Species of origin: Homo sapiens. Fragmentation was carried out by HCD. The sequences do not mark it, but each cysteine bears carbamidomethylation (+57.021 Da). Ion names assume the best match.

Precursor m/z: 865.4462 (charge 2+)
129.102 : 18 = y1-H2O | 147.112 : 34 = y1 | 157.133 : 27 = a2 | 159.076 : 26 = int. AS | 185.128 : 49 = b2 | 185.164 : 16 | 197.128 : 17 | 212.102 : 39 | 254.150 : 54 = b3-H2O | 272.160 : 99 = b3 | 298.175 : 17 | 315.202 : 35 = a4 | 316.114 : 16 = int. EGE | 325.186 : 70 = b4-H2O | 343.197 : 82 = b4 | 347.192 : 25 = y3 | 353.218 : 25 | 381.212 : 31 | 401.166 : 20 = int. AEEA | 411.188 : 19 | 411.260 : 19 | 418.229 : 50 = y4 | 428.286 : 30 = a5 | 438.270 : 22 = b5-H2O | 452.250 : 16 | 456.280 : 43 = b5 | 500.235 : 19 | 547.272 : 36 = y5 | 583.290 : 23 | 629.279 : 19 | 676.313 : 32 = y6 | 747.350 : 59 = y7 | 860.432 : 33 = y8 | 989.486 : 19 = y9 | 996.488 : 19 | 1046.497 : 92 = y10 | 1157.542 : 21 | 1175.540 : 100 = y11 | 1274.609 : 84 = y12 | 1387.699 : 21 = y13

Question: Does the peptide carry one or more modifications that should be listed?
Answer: No, none.

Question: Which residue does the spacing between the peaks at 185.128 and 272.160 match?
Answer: The separation is 87.032, consistent with serine (S) at residue mass 87.032.

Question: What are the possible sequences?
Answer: LASALVEGEIAEEAAEK
How sure: 0.99